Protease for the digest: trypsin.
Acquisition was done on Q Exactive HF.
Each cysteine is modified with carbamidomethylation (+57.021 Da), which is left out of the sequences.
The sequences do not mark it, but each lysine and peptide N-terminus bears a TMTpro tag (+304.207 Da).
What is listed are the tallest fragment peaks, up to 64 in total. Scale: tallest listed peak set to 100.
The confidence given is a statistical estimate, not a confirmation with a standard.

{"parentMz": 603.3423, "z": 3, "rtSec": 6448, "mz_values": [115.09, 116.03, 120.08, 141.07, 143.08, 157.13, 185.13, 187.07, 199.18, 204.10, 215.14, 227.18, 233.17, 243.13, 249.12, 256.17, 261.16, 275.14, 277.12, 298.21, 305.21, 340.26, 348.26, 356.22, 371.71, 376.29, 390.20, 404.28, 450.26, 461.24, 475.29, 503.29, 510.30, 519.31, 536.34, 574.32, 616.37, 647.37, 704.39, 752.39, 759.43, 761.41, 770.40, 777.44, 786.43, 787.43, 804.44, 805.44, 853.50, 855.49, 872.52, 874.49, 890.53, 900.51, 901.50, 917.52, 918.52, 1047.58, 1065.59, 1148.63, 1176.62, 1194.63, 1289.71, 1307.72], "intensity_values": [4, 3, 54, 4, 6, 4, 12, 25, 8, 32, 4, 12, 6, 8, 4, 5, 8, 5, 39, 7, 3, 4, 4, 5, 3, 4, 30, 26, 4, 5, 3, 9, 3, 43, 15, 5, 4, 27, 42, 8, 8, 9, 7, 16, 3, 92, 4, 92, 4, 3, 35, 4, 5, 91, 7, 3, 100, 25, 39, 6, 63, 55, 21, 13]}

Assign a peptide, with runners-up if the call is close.
1) VDQGTLFELILAAN [near certain, 99%]

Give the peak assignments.
AA-CO internal = 115.09 | y1-NH3+ = 116.03 | imm F = 120.08 | AA internal = 143.08 | LA-CO internal = 157.13 | LA internal = 185.13 | y2-NH3+ = 187.07 | LI-CO internal = 199.18 | y2+ = 204.10 | TL internal = 215.14 | LI internal = 227.18 | LF-CO internal = 233.17 | EL internal = 243.13 | FE-CO internal = 249.12 | LAA internal = 256.17 | LF internal = 261.16 | y3+ = 275.14 | FE internal = 277.12 | ILA internal = 298.21 | cleaved tag = 305.21 | LIL internal = 340.26 | ELI internal = 356.22 | a1+ = 376.29 | LFE internal = 390.20 | b1+ = 404.28 | LFEL internal = 503.29 | b2+ = 519.31 | b3+ = 647.37 | b4+ = 704.39 | a5+ = 777.44 | b5-H2O+ = 787.43 | b5+ = 805.44 | a6+ = 890.53 | b6-H2O+ = 900.51 | b6-NH3+ = 901.50 | b6+ = 918.52 | b7-H2O+ = 1047.58 | b7+ = 1065.59 | b8-H2O+ = 1176.62 | b8+ = 1194.63 | y12+ = 1289.71 | b9+ = 1307.72

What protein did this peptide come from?
S-phase kinase-associated protein 1 (Skp1, Q6PEC4), residues 95 to 108 (other genes whose proteins hold it: 1).

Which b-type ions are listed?
b1, b2, b3, b4, b5, b6, b7, b8 and b9.